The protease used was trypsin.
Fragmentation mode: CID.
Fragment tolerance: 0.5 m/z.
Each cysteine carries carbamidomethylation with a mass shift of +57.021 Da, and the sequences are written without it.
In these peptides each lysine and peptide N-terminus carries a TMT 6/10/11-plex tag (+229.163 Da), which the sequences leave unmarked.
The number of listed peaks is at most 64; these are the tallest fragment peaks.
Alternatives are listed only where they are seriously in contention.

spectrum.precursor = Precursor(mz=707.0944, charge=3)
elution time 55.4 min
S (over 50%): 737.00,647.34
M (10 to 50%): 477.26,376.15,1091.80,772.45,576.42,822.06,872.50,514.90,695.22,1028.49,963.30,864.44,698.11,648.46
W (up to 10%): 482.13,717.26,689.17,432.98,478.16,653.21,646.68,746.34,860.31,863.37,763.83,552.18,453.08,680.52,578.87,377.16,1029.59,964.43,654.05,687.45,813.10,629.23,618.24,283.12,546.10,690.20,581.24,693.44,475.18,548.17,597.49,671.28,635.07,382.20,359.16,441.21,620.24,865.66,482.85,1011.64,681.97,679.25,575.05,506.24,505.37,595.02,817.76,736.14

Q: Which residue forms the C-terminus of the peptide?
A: K, that is, lysine.

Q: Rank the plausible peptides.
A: FLQVFVQPANVAVTK (99%)

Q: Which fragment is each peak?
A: y1 at 376.15; y2 at 477.26; y3 at 576.42; y4 at 647.34; y5 at 746.34; y8 at 1028.49; y8++ at 514.90; y9++ at 578.87; b3 at 618.24; b4 at 717.26; b5 at 864.44; b6++ at 482.13; b10++ at 687.45; b11++ at 737.00; b12++ at 772.45; b13++ at 822.06; b14++ or y14++ at 872.50; y2 isotope at 478.16; y4 isotope at 648.46; y8 isotope at 1029.59

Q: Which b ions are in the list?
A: b3, b4, b5, b6, b10, b11, b12 and b13.

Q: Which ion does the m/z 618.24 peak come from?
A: The signal at m/z 618.24 corresponds to b3, namely the first 3 residues (FLQ), charge 1+.